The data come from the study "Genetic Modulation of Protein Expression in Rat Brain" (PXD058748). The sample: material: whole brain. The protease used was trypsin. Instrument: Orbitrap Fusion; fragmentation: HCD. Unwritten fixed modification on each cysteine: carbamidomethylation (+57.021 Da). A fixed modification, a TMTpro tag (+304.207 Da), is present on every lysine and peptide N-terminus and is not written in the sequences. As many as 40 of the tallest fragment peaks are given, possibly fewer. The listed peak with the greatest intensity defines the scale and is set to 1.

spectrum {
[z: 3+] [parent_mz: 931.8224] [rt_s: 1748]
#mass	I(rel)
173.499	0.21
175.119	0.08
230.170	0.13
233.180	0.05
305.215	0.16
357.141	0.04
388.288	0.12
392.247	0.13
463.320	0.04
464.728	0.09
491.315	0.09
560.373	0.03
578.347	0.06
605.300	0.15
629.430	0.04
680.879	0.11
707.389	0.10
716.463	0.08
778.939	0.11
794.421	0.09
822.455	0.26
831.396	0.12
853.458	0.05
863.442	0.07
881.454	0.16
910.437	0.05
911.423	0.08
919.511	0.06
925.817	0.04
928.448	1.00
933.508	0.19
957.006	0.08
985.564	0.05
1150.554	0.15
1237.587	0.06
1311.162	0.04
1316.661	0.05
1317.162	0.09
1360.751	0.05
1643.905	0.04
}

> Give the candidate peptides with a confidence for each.
SVSESSPGDSPVKPPEGSSGAAR - 99%

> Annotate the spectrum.
y1 at 175.12, tag ion at 305.22, internal SPGD at 357.14, b1 at 392.25, a2 at 463.32, y10^2 at 464.73, b2 at 491.32, b3 at 578.35, y7 at 605.30, internal PVK at 629.43, y11^2 at 680.88, b4 at 707.39, internal SPVK at 716.46, y13^2 at 778.94, b5 at 794.42, y14^2 at 822.46, y9 at 831.40, a6 at 853.46, b6-18 at 863.44, b6 at 881.45, y10-18 at 910.44, y10-17 at 911.42, precursor-18^3 at 925.82, y10 at 928.45, b13^2 at 933.51, y17^2 at 957.01, b9 at 1150.55, b10 at 1237.59, y11 at 1360.75, y14 at 1643.91

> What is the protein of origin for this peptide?
Caskin-1 (Caskin1, Q8VHK2), residues 423 to 445.